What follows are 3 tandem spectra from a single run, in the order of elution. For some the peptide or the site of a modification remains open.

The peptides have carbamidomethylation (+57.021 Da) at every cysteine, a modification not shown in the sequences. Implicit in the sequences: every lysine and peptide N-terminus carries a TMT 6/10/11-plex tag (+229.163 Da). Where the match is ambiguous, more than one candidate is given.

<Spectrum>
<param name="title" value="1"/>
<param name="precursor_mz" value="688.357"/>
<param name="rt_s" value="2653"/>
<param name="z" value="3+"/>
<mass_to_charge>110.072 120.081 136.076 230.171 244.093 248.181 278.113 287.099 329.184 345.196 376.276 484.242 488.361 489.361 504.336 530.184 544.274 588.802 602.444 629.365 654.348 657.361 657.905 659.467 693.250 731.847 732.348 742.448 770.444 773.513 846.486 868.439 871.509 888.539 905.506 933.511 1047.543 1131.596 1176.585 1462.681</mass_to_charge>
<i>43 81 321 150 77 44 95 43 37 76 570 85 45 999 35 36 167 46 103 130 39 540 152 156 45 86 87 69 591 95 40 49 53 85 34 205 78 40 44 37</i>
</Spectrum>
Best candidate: GYGFVDFDSPSSAQK
Match probability: 90%
Mods: only the fixed ones
Chemical formula: C88[13C]8H141N19[15N]2O29
Bonds covered: 6 of 14
Order not fixed by the main ion series: G1-F4, V5-D6, F7-D8, P10-A13
Interpreted peaks:
376.276	y1
504.336	y2
846.486	y6
933.511	y7
654.348	b4
868.439	b6
120.081	imm F
136.076	imm Y
230.171	whole tag
Another precursor seems to contribute: GPCIIYNEDNGIIK (3+), giving y2 489.361, b3 544.274, y3 602.444, b4 657.361, y4 659.467, b5 770.444, y5 773.513, y6 888.539, b7 1047.543, b8 1176.585, b11 1462.681

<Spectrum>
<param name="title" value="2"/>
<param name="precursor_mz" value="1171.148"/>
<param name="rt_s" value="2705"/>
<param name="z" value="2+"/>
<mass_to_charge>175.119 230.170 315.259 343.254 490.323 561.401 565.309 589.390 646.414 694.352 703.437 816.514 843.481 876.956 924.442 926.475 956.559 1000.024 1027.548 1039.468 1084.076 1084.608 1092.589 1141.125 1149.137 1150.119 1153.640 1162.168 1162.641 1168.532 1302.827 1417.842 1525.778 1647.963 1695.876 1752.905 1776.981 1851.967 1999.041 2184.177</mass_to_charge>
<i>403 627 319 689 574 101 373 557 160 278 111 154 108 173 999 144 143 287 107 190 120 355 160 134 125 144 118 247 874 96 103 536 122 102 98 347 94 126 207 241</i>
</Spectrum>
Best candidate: IFVGGIKEDTEEYNLR
Match probability: 99%
Mods: only the fixed ones
Chemical formula: C100[13C]8H171N23[15N]2O32
Bonds covered: 12 of 15
Order not fixed by the main ion series: K7-E8, T10-E11, Y13-N14
Interpreted peaks:
175.119	y1
565.309	y4
694.352	y5
924.442	y7
1039.468	y8
1525.778	y10
1695.876	y12
1752.905	y13
876.956	y13^2+
1851.967	y14
926.475	y14^2+
1999.041	y15
1000.024	y15^2+
343.254	b1
490.323	b2
589.390	b3
646.414	b4
703.437	b5
816.514	b6
1302.827	b8
1417.842	b9
1776.981	b12
1027.548	b14^2+
1084.076	b15^2+
315.259	a1
561.401	a3
1162.641	precursor-NH3^2+
230.170	whole tag

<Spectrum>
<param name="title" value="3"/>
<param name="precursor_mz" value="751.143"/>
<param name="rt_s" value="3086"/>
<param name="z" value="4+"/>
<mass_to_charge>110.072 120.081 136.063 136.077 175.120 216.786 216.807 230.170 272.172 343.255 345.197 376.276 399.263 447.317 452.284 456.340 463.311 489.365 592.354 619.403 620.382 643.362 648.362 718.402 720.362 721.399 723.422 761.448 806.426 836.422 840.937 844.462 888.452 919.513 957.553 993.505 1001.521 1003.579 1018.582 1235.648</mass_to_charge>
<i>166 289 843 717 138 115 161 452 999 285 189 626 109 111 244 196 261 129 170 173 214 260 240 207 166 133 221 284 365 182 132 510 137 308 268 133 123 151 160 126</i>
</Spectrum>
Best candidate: ITGM[Oxidation]LLEIDNSELLHM[Oxidation]LESPESLR
Match probability: 60%
Interpreted peaks:
175.120	y1
343.255	b1
648.362	b4
761.448	b5
1003.579	b7
110.072	imm H
230.170	whole tag

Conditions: Organism: Rattus norvegicus. Experimental condition: material: adenohypophysis; multiplexed conditions: negative control and GnRH (gonadorelin) treated. The digesting enzyme was trypsin. Instrument: Q Exactive HF (fragmentation by HCD).